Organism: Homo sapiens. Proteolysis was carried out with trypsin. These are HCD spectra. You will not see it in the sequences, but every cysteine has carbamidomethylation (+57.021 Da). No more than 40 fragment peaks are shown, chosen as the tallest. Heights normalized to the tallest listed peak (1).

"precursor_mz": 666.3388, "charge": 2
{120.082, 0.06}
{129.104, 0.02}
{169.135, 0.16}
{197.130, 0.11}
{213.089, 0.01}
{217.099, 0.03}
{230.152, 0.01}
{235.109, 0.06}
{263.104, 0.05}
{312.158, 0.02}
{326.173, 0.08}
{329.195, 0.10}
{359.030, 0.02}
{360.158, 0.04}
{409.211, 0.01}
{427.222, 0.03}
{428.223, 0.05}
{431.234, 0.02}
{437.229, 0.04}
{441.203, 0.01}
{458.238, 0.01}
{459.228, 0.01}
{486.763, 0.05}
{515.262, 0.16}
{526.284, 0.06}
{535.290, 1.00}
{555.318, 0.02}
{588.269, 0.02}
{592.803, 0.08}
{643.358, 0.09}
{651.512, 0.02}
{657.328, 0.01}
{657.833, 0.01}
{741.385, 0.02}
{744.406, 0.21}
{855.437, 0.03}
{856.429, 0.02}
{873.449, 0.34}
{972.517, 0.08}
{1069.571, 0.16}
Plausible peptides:
* FDPVETKGEGPR (prob. 99%)
Modified residues: none
Chemical formula: C58H90N16O20
Mass error: +8.5 ppm
Matched intensity: 97%
Bond coverage: 9 of 11
From protein: ERO1-like protein beta (ERO1B, Q86YB8)
Species: Homo sapiens
Order taken from the database: G10-R12
Assigned peaks: 120.082 imm F, 169.135 internal PV-CO, 197.130 internal PV, 213.089 internal DP, 230.152 internal TK, 235.109 a2, 263.104 b2, 312.158 internal DPV, 326.173 internal PVE, 329.195 y3, 360.158 b3, 409.211 b7++, 427.222 internal PVET, 428.223 y8-H2O++, 431.234 a4, 437.229 y8++, 441.203 internal DPVE, 458.238 y4, 459.228 b4, 486.763 y9++, 515.262 y5, 526.284 y10-H2O++, 535.290 y10++, 555.318 internal PVETK, 588.269 b5, 592.803 y11++, 643.358 y6, 657.328 prec-H2O++, 657.833 prec-H2O++ 13C, 744.406 y7, 855.437 y8-H2O, 856.429 b8-H2O, 873.449 y8, 972.517 y9, 1069.571 y10